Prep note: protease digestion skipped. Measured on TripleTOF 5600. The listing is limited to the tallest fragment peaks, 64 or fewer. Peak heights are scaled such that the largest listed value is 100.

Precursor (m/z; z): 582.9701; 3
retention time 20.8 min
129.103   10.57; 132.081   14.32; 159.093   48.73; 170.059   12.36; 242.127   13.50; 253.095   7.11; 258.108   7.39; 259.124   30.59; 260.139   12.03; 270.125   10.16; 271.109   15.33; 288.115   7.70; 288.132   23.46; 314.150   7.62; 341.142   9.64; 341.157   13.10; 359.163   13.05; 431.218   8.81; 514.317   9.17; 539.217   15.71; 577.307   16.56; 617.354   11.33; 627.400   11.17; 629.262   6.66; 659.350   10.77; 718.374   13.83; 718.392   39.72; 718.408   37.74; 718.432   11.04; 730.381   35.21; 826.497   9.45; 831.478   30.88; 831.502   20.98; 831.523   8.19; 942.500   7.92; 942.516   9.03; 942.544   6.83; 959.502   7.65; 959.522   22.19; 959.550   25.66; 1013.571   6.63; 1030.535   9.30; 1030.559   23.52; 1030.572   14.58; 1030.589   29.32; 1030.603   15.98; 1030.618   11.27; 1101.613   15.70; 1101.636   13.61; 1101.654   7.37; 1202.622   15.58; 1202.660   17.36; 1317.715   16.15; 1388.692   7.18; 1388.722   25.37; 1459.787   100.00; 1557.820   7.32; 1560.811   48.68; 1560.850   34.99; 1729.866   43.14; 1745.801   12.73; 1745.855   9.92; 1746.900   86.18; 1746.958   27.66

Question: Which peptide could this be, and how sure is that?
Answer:
1. WTAADTAAQITQRKW: 0.99

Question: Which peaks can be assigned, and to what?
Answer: 159.093: Imm-W | 258.108: int(AAD) | 260.139: a2 | 270.125: b2-H2O | 288.132: b2 | 341.157: b3-H2O | 617.354: y4 | 659.350: y11²⁺ | 718.392: y5 | 730.381: y13²⁺ | 831.478: y6 | 942.516: y7-NH3 | 959.550: y7 | 1013.571: y8-NH3 | 1030.572: y8 | 1101.613: y9 | 1202.660: y10 | 1317.715: y11 | 1388.722: y12 | 1459.787: y13 | 1560.811: y14

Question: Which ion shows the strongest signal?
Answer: m/z 1459.787 is due to y13, that is, the last 13 residues (AADTAAQITQRKW), charge 1+.

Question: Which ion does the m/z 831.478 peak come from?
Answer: The ion y6 gives the peak at m/z 831.478; it corresponds to the last 6 residues (ITQRKW), charge 1+.

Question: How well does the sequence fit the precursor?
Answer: +2.0 ppm, based on a calculated m/z of 582.9689.